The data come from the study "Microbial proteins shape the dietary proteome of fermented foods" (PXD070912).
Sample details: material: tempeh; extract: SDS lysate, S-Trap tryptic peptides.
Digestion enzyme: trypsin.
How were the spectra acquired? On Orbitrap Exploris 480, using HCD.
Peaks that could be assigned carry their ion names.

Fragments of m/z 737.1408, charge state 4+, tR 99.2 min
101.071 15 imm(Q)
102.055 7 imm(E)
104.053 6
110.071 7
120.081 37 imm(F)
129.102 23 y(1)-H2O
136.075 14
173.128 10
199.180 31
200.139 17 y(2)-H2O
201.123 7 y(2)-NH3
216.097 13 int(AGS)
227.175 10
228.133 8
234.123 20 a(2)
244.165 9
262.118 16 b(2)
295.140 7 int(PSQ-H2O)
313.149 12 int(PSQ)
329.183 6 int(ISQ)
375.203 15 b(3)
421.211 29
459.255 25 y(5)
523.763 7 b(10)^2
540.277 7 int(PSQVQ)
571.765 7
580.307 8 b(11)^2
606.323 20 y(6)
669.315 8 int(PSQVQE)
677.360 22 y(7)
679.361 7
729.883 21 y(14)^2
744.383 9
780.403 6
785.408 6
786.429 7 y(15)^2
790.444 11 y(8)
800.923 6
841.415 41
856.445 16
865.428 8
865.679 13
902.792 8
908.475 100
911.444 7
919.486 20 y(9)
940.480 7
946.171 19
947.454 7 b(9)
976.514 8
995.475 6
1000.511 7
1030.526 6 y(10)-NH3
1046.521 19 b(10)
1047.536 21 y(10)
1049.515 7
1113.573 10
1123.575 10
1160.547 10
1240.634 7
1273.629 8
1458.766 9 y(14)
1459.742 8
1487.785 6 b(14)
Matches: {"NFLAGSKDNVISQIPSQVQELAFPGSAK": "90%"}
Modifications: none; Formula: C131H209N35O42; Error: +1.6 ppm; Backbone bonds with an ion: 13 of 27; Neutral mass: 2944.534 Da; Stretches of unproven order: N1-F2, A4-N9, S12-Q13, P15-V18, P24-K28